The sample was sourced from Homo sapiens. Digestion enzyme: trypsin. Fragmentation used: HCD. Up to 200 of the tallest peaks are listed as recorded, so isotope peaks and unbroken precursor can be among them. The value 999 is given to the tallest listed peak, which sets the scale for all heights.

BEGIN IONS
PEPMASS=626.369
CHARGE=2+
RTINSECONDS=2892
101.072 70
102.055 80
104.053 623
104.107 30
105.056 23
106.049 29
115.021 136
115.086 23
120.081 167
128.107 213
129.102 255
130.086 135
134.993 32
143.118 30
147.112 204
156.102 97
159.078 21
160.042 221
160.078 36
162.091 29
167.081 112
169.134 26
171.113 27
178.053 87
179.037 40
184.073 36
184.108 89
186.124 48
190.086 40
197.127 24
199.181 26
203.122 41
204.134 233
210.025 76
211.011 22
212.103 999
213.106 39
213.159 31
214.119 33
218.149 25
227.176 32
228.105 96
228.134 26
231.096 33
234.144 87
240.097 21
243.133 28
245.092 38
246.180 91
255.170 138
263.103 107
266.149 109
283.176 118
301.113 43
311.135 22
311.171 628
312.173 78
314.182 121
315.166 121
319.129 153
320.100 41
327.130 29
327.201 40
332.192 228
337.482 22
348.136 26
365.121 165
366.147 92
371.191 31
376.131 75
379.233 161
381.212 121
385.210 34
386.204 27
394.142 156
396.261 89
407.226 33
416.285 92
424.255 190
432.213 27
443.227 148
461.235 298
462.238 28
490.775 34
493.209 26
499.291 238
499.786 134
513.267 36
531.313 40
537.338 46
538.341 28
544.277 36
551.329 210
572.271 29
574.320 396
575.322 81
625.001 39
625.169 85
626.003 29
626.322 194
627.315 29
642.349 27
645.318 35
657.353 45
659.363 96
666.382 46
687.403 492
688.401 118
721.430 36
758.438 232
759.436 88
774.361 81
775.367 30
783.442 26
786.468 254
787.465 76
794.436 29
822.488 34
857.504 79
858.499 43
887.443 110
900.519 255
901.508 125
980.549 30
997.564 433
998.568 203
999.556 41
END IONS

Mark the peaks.
immonium Q (101.072); immonium E (102.055); a1 (128.107); y1-H2O (129.102); y1-NH3 (130.086); y1 (147.112); b1 (156.102); y2-H2O (186.124); y2 (204.134); a2 (227.176); b2 (255.170); VPN internal (311.171); VPN internal+i (312.173); y3-H2O (314.182); y3-NH3 (315.166); NVL internal (327.201); y3 (332.192); LEQ internal (371.191); PNVL internal (424.255); y4-H2O (443.227); y4 (461.235); y4+i (462.238); y9-NH3²⁺ (490.775); y9²⁺ (499.291); PNVLL internal (537.338); PNVLL internal+i (538.341); y5 (574.320); y5+i (575.322); PNVLLE internal (666.382); y6 (687.403); y6+i (688.401); y7 (786.468); y7+i (787.465); y8 (900.519); y9-NH3 (980.549); y9 (997.564); y9+i (998.568)

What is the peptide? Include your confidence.
(ac)-IVPNVLLEQGK
Certainty: very strong

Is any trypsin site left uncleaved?
There are none.